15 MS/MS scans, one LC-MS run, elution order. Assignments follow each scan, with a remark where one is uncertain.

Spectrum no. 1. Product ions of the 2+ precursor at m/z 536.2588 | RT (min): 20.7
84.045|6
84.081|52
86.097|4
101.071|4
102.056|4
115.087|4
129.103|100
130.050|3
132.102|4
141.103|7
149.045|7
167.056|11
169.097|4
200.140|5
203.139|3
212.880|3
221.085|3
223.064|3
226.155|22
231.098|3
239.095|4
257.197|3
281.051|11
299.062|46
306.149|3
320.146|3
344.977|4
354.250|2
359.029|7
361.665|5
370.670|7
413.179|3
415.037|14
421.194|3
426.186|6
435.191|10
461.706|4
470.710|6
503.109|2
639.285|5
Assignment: SEREHTEAL, probable, 90%
Fragment matches:
ion	m/z
b7^2	435.191
b6^2	370.670
b8^2	470.710
b7-H2O^2	426.186
imm E-H2O	84.045
b6-H2O^2	361.665
b5	639.285
imm L/I	86.097
b8-H2O^2	461.706
y1	132.102
imm E	102.056
b5^2	320.146
y2	203.139

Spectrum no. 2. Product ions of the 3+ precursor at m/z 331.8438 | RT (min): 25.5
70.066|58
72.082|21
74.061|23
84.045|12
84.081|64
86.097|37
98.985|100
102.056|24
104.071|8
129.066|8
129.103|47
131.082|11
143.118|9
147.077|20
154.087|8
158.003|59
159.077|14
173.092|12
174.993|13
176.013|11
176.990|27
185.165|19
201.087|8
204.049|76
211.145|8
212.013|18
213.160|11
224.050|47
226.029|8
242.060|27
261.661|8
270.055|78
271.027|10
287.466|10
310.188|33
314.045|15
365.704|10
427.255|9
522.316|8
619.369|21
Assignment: SSAEPHRPL, probable, 85%
Fragment matches:
ion	m/z
imm P	70.066
imm L/I	86.097
y5^2	310.188
imm E	102.056
y5	619.369
a2	147.077
imm E-H2O	84.045
y6-H2O^2	365.704
y2-H2O	211.145
y4	522.316
y4^2	261.661

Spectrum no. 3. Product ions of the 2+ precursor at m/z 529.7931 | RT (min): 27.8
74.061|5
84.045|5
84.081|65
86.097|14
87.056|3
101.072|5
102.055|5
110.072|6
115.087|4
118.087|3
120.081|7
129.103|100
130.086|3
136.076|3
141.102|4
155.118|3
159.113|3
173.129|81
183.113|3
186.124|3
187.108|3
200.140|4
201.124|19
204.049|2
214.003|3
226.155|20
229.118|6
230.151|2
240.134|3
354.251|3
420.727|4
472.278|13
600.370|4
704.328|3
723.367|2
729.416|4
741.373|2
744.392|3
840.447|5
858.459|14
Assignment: SIEEKPKEV, confident, 99%
Fragment matches:
ion	m/z
a2	173.129
imm K-NH3	84.081
b2	201.124
imm L/I	86.097
y7	858.459
y4	472.278
y2-H2O	229.118
imm E-H2O	84.045
imm E	102.055
y7-H2O	840.447
y7-H2O^2	420.727
y6	729.416
y5	600.370
b2-H2O	183.113
internal-KPK	354.251
y1	118.087

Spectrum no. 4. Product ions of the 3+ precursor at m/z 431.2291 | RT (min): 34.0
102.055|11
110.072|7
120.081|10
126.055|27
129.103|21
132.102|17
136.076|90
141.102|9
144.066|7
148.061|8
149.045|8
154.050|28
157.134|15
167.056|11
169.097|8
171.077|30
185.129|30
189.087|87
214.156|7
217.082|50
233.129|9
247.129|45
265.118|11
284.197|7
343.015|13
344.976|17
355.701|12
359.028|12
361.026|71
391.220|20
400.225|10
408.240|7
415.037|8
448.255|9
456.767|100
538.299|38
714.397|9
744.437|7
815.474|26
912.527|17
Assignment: SEYPAERKQAL, confident, 99%
Fragment matches:
ion	m/z
y8^2	456.767
imm Y	136.076
a2	189.087
b2	217.082
y9^2	538.299
y2-H2O	185.129
y7	815.474
y1	132.102
y8	912.527
imm E	102.055
internal-PA-CO	141.102
y8-NH3^2	448.255
internal-PA	169.097
y6	744.437
y7^2	408.240

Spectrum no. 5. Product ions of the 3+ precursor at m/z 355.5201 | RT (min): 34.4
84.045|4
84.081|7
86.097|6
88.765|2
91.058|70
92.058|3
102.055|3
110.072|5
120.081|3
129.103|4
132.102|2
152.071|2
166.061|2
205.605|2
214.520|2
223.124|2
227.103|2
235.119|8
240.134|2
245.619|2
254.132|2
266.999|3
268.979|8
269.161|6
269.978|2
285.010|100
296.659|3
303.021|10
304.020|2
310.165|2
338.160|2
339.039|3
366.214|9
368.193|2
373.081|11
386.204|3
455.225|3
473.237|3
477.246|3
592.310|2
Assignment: KEQSPEPHL, confident, 99%
Fragment matches:
ion	m/z
y3	366.214
imm K-NH3	84.081
imm L/I	86.097
y2	269.161
imm H	110.072
imm E-H2O	84.045
imm E	102.055
b4-H2O	455.225
y5^2	296.659
y4-H2O	477.246
b4	473.237
b3	386.204
b2-H2O	240.134
b3-H2O	368.193
y1	132.102
y5	592.310

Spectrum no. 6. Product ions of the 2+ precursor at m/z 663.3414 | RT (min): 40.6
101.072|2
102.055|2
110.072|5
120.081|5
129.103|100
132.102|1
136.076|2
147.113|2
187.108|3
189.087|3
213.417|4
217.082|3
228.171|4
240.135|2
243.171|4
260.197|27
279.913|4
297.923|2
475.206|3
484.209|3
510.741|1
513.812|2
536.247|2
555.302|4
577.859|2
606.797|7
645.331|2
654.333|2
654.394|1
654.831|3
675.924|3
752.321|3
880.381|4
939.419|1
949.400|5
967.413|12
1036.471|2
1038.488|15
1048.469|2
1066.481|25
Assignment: SEYRSEQSVKL, confident, 99%
Fragment matches:
ion	m/z
y2	260.197
b9	1066.481
a9	1038.488
b8	967.413
b8-H2O	949.400
y9^2	555.302
y2-NH3	243.171
b7	880.381
b8-H2O^2	475.206
b2	217.082
precursor-NH3^2	654.831
b6	752.321
a2	189.087
b8^2	484.209
precursor-H2O^2	654.333
imm Y	136.076
b9-H2O	1048.469
imm Q	101.072
imm E	102.055
b4	536.247
a8	939.419
y1	132.102

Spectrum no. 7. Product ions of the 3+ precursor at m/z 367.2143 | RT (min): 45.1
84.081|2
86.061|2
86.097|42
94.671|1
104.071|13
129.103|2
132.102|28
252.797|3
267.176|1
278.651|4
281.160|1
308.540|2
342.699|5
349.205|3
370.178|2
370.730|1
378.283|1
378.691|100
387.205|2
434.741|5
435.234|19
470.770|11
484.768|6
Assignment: AERRQDIVL, probable, 90%
Fragment matches:
ion	m/z
b6^2	378.691
imm L/I	86.097
y1	132.102
b7^2	435.234
b8^2	484.768
b6-NH3^2	370.178

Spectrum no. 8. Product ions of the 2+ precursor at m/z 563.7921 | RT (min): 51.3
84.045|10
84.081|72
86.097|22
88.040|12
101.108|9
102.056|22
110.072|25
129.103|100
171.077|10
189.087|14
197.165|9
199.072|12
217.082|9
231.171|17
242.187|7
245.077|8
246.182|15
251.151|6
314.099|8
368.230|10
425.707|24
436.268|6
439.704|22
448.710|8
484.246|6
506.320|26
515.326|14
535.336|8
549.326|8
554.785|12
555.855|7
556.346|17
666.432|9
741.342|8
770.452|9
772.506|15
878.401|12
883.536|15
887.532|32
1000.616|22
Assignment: ESDEGKLHVL, probable, 90%
Fragment matches:
ion	m/z
imm K-NH3	84.081
imm H	110.072
imm L/I	86.097
b8-H2O^2	439.704
a1	102.056
y2	231.171
a2	189.087
precursor-H2O^2	554.785
b2-H2O	199.072
b8-H2O	878.401
imm D	88.040
imm E-H2O	84.045
y3	368.230
imm K	101.108
b2	217.082
y6	666.432
b3-H2O	314.099
b8^2	448.710
b7-H2O	741.342
internal-GKLH	436.268

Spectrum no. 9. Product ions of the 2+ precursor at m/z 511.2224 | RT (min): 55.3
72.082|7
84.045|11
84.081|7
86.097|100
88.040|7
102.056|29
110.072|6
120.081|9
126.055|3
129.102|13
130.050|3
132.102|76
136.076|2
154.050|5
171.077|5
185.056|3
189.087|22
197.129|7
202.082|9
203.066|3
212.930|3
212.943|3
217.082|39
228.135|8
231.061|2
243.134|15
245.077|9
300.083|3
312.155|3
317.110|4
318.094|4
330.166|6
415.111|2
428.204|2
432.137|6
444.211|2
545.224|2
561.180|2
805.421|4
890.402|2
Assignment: SEINSDDEL, confident, 99%
Fragment matches:
ion	m/z
imm L/I	86.097
y1	132.102
b2	217.082
imm E	102.056
a2	189.087
y2-H2O	243.134
imm E-H2O	84.045
internal-DE	245.077
internal-NS	202.082
internal-IN	228.135
imm D	88.040
internal-NSDD	432.137
b3	330.166
internal-SDD	318.094
internal-NSD	317.110
internal-SDD-H2O	300.083
internal-SD-H2O	185.056
internal-SD	203.066
b3-H2O	312.155
internal-DD	231.061
b4	444.211

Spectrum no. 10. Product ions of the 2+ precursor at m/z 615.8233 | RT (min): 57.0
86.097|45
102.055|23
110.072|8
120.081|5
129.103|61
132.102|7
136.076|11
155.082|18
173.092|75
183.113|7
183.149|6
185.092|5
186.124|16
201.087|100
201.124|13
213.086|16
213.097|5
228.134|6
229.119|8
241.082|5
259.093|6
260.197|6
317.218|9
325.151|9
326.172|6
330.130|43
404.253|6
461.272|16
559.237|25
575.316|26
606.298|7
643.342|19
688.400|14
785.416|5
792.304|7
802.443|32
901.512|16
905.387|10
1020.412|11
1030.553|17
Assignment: AEEVNLNGSGKL, confident, 99%
Fragment matches:
ion	m/z
b2	201.087
a2	173.092
imm L/I	86.097
b3	330.130
y8	802.443
y6	575.316
imm E	102.055
y10	1030.553
y5	461.272
internal-GK	186.124
y9	901.512
y7	688.400
internal-EV-CO	201.124
y3	317.218
internal-EV	229.119
y1	132.102
y4	404.253
internal-NL	228.134
internal-EE	259.093
y2	260.197
internal-EE-H2O	241.082
y8-NH3	785.416

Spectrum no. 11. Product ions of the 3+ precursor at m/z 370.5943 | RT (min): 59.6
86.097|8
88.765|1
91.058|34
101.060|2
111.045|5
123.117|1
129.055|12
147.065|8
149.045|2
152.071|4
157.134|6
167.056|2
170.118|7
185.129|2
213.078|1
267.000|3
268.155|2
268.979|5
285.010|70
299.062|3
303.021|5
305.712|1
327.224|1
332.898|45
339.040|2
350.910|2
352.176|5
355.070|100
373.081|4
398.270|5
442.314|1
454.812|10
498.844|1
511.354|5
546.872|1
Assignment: ALLRRLVRI, likely, 80%
Fragment matches:
ion	m/z
y7-NH3^2	454.812
imm L/I	86.097
a2	157.134
y6-NH3^2	398.270
y8-NH3^2	511.354
b2	185.129
b5^2	305.712

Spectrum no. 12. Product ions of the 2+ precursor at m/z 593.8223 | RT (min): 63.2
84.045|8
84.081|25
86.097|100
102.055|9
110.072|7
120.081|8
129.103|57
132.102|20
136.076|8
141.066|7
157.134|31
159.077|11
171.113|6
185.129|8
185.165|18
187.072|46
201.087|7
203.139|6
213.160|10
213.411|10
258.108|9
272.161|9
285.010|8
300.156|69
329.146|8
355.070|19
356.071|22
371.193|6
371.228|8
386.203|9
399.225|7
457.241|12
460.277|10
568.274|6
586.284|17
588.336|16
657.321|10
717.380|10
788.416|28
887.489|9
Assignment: GELVAEGAKEAL, confident, 99%
Fragment matches:
ion	m/z
imm L/I	86.097
b3	300.156
b2	187.072
y8	788.416
imm K-NH3	84.081
y1	132.102
internal-LV-CO	185.165
y6	588.336
a2	159.077
y4	460.277
internal-LV	213.160
y7	717.380
a3	272.161
internal-AEG	258.108
imm E	102.055
internal-EGAK	386.203
y9	887.489
y2-H2O	185.129
internal-AEGA	329.146
imm E-H2O	84.045
a4	371.228
internal-AE	201.087
b4	399.225
y2	203.139
internal-VA	171.113

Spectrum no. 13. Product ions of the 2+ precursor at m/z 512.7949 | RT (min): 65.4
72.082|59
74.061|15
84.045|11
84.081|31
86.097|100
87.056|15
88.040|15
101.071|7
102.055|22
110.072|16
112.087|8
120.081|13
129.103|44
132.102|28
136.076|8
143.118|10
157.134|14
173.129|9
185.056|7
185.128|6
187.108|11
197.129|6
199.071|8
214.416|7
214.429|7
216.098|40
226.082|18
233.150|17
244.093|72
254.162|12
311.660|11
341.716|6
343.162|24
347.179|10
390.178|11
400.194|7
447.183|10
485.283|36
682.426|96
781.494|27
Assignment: NEVPRPVTL, confident, 98%
Fragment matches:
ion	m/z
imm L/I	86.097
y6	682.426
b2	244.093
imm V	72.082
a2	216.098
y1	132.102
y7	781.494
b3	343.162
imm E	102.055
b2-H2O	226.082
y2	233.150
a1	87.056
imm T	74.061
internal-PR	254.162
imm E-H2O	84.045
imm R-NH3	112.087
y6^2	341.716
internal-VP	197.129

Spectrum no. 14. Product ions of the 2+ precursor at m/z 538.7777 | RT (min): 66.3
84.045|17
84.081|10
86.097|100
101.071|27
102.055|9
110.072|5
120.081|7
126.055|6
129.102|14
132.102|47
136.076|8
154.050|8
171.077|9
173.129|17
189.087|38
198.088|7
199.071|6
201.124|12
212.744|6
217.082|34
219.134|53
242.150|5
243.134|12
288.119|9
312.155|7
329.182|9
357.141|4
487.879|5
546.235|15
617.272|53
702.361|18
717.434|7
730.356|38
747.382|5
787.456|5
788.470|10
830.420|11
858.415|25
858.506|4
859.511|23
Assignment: REMEALQSL, confident, 99%
Fragment matches:
ion	m/z
imm L/I	86.097
b5	617.272
y2	219.134
y1	132.102
b6	730.356
imm Q	101.071
b7	858.415
a6	702.361
imm E-H2O	84.045
b4	546.235
y2-H2O	201.124
a7	830.420
y3-H2O	329.182
imm E	102.055
internal-LQ	242.150

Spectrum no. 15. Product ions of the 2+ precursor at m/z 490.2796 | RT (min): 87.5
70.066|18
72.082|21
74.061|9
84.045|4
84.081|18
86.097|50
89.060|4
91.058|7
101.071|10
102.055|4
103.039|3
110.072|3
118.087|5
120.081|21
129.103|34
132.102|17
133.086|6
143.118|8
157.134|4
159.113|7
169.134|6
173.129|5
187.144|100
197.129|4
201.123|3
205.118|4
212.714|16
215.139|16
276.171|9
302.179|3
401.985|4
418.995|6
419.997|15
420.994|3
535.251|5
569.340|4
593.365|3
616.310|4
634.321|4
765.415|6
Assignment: TLGDFKSVL, likely, 70%
Fragment matches:
ion	m/z
a2	187.144
imm L/I	86.097
imm F	120.081
imm V	72.082
imm K-NH3	84.081
y1	132.102
b2	215.139
a1	74.061
internal-FK	276.171
y7	765.415
b2-H2O	197.129
y5	593.365

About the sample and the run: Origin (species): Homo sapiens. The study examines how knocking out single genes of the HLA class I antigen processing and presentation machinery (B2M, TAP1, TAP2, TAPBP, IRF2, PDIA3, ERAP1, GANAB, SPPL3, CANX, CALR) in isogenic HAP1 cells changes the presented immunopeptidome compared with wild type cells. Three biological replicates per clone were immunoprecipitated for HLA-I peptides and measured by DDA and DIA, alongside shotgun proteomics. Sample details: strain: HAP1; material: cultured cells; extract: HLA class I immunopeptides (W6/32 immunoprecipitation). Enzyme: none (no digestion step). Data were collected with HCD fragmentation on Q Exactive HF.